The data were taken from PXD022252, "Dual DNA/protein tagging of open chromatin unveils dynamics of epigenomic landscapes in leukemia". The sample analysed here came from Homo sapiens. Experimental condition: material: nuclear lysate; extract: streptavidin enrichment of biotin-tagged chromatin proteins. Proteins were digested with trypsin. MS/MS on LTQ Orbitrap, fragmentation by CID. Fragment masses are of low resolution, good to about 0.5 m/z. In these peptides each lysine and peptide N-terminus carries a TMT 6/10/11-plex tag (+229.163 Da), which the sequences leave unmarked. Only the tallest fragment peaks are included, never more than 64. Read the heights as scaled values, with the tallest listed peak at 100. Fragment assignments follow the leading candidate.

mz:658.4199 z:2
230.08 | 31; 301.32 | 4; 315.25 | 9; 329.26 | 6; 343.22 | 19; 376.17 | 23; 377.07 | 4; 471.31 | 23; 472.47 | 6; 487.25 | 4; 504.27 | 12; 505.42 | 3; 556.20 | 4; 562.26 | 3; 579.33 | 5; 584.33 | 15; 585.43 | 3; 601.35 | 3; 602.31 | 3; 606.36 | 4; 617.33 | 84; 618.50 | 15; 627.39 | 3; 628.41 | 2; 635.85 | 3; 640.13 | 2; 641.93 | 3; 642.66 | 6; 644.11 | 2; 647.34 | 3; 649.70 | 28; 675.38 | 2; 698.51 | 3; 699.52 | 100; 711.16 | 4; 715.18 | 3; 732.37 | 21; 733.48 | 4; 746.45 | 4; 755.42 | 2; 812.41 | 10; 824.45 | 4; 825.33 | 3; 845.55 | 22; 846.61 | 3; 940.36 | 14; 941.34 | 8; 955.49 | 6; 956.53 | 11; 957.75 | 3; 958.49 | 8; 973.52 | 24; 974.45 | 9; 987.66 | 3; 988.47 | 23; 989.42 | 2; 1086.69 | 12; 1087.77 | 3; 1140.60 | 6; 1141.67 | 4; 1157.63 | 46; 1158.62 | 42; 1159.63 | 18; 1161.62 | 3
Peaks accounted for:
376.17  y1 +K
504.27  y2 +Q
617.33  y3 +L
732.37  y4 +D
845.55  y5 +L
973.52  y6 +Q
343.22  b1 +L
471.31  b2 +Q
584.33  b3 +L
699.52  b4 +D
812.41  b5 +L
940.36  b6 +Q
955.49  y6-18
956.53  y6-17
315.25  a1
377.07  y1 iso1
472.47  b2 iso1
505.42  y2 iso1
585.43  b3 iso1
618.50  y3 iso1
733.48  y4 iso1
846.61  y5 iso1
941.34  b6 iso1
974.45  y6 iso1
What it could be:
- LQLDLQK (0.99)
PTMs: only the fixed ones; Molecular formula: C54[13C]8H108N12[15N]2O16; Calculated mass: 1314.8277 Da; Mass error: -1.8 ppm; Intensity explained: 58%; Protein's organism: Homo sapiens; Neutral mass: 1314.825 Da; Stretches of unproven order: none